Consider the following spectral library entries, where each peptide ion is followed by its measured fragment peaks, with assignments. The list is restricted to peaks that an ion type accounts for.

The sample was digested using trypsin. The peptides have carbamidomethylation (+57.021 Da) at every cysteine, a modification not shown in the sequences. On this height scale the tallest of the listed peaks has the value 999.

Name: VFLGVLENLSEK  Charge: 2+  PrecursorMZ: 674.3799
- 102.055		16 [imm. E]
- 120.081		966 [imm. F]
- 129.102		87 [y1-H2O+]
- 130.086		37 [y1-NH3+]
- 147.113		69 [y1+]
- 157.097		13 [internal GV]
- 171.113		61 [internal LG]
- 200.139		16 [internal NL-CO]
- 201.123		16 [internal LS]
- 213.159		29 [internal VL]
- 219.149		999 [a2+]
- 228.135		18 [internal NL]
- 233.165		125 [internal FL-CO]
- 243.134		40 [internal LE]
- 244.092		15 [internal EN]
- 247.144		760 [b2+]
- 258.145		46 [y2-H2O+]
- 259.143		16 [y2-H2O+ isotope]
- 261.159		70 [internal FL]
- 270.181		117 [internal LGV]
- 276.155		31 [y2+]
- 318.181		70 [internal FLG]
- 357.177		77 [internal LEN]
- 360.227		28 [b3+]
- 363.187		155 [y3+]
- 383.265		10 [internal LGVL]
- 389.256		75 [a4+]
- 417.248		94 [b4+]
- 470.260		13 [internal LENL]
- 476.269		73 [y4+]
- 488.323		34 [a5+]
- 516.318		14 [b5+]
- 573.286		14 [y5-NH3+]
- 590.313		180 [y5+]
- 719.356		214 [y6+]
- 832.442		367 [y7+]
- 931.509		113 [y8+]
- 971.498		15 [y9-NH3+]
- 988.530		528 [y9+]
- 1101.615		304 [y10+]
Conf.: 0.99